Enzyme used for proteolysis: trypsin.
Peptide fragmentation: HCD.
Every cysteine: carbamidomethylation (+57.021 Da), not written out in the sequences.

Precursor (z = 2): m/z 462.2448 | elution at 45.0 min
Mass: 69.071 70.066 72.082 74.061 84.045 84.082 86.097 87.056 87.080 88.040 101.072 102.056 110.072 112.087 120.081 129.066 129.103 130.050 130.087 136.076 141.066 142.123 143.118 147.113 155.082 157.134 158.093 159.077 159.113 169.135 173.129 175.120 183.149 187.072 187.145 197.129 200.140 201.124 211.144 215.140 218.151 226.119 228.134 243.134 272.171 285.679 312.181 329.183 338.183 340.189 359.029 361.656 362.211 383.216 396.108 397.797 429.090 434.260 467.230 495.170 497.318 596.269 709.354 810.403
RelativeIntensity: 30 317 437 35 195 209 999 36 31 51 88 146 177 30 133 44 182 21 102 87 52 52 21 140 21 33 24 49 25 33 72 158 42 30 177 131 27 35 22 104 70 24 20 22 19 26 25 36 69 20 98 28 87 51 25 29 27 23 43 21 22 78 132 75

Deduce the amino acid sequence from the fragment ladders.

The neutral mass calculated from the precursor m/z 462.2448 and charge 2+ is 922.475 Da.

With water plus a proton (19.018) as the starting point, the y ladder from the C-terminus reads:
y1 175.120: +156.102 = R
y2 338.183: +163.063 = Y
y3 467.230: +129.047 = E
y4 596.269: +129.039 = E
y5 709.354: +113.085 = L/I
y6 810.403: +101.049 = T
Beyond the last y ion, up to the whole peptide (MH+): 113.08 = L/I

The sequence assigned to this spectrum is ITLEEYR, and its computed mass is 922.476 Da. The mass differences alone cannot distinguish L from I.

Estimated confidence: very strong
Peak labels: {"immonium T": 74.061, "immonium E-H2O": 84.045, "immonium L/I": 86.097, "immonium E": 102.056, "immonium R-NH3": 112.087, "immonium Y": 136.076, "y1-NH3": 158.093, "y1": 175.120, "a2": 187.145, "b2-H2O": 197.129, "b2": 215.140, "y2": 338.183, "y3": 467.230, "y4": 596.269, "y5": 709.354, "y6": 810.403}